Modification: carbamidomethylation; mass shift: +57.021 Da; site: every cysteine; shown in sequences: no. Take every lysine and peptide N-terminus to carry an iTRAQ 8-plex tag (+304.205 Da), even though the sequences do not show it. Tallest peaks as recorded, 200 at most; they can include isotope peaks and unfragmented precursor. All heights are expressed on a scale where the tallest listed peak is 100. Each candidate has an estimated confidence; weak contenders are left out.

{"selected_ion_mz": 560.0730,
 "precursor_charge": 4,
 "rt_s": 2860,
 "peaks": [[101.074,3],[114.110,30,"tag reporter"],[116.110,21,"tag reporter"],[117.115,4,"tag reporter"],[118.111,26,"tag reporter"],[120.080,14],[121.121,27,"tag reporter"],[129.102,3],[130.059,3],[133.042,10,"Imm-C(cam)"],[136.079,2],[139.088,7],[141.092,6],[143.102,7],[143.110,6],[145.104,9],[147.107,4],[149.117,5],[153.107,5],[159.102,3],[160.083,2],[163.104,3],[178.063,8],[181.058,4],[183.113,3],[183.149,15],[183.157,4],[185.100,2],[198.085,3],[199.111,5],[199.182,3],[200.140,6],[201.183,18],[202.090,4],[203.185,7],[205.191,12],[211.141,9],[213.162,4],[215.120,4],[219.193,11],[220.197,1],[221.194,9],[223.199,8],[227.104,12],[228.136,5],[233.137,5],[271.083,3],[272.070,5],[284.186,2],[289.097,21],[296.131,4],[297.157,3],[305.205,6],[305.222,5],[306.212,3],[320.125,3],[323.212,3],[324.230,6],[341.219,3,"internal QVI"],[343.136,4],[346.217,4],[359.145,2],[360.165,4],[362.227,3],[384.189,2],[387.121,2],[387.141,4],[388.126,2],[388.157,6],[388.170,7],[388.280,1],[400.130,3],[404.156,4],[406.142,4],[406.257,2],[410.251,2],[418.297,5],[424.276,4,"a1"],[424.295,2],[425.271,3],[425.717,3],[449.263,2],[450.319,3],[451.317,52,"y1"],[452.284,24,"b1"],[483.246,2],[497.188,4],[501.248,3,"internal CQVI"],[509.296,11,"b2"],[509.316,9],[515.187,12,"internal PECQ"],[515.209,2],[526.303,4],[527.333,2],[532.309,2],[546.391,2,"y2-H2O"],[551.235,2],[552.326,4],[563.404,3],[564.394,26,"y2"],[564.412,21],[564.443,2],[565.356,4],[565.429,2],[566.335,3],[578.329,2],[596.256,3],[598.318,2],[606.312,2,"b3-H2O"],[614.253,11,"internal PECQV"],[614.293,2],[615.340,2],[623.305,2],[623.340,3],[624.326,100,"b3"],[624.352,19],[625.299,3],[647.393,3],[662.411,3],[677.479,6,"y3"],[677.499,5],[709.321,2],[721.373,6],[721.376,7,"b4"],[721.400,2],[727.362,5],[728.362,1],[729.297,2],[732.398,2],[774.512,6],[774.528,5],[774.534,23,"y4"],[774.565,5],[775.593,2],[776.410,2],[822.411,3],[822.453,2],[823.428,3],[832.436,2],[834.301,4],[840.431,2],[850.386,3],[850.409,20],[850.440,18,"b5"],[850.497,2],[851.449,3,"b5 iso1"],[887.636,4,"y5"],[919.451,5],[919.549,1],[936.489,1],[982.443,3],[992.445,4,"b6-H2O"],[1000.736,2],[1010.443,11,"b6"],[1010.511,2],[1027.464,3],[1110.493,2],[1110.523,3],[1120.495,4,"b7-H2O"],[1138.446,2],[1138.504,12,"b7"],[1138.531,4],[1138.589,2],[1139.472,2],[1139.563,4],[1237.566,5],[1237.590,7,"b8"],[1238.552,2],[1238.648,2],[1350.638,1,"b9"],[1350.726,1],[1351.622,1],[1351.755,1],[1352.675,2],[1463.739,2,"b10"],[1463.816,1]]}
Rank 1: FGDPECQVILPLLK
Chance of being right: 0.99
Other candidates: none close
Modified residues: only the fixed ones
Mass error: -5.4 ppm
Bond coverage: 13 of 13
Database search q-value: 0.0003
Organism: Felis catus
Observed mass: 2236.263 Da
Order not fixed by the main ion series: none

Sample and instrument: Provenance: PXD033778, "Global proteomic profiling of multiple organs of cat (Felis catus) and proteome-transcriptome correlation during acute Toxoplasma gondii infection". The sample analysed here came from Felis catus. The sample: time: 7 days post-infection. The digest was prepared with trypsin. The experiment used TripleTOF 5600 as its mass spectrometer.